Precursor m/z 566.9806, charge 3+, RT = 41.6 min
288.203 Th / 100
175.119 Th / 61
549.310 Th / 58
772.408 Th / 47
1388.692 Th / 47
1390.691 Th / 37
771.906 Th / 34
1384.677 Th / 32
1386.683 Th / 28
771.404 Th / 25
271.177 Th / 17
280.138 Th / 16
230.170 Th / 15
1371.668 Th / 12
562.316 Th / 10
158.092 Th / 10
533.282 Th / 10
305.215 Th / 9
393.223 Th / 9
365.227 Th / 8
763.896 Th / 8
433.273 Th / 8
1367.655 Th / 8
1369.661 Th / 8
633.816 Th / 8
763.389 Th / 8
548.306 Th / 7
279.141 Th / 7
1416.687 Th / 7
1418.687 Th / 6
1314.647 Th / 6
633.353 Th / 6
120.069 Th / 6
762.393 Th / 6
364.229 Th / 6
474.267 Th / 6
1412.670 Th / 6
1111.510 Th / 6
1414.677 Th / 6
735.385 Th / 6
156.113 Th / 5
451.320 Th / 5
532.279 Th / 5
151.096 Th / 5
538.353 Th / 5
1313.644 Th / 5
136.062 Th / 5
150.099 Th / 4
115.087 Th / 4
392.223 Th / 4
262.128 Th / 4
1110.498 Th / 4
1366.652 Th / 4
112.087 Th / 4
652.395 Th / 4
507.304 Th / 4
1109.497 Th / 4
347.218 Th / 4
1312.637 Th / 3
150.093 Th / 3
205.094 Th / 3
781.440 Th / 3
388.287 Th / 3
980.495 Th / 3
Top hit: [TMTpro]-QEAERENSK[TMTpro] - 90%
Modifications: a TMTpro tag on the N-terminus and a TMTpro tag on K9
Molecular formula: C58[13C]14H121N17[15N]4O25
Calculated mass: 1697.9194 Da
Precursor error: +0.4 ppm
Explained intensity: 7%
Bond coverage: 8 of 8
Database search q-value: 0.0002
Source protein: LIM domain only protein 7 (LMO7, Q8WWI1)
Organism: Homo sapiens
Residues the ladder does not order: none
Labelled peaks:
m/z 562.316: b2
m/z 305.215: tag ion
m/z 433.273: b1
m/z 633.353: b3
m/z 762.393: b4
m/z 451.320: y1
m/z 538.353: y2
m/z 112.087: immonium R-NH3
m/z 652.395: y3
m/z 781.440: y4

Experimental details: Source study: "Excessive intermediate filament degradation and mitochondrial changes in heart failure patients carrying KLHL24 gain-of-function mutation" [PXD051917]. Sampled organism(s): Homo sapiens. Cleaved with trypsin. Spectra from Orbitrap Exploris 480, fragmentation method HCD.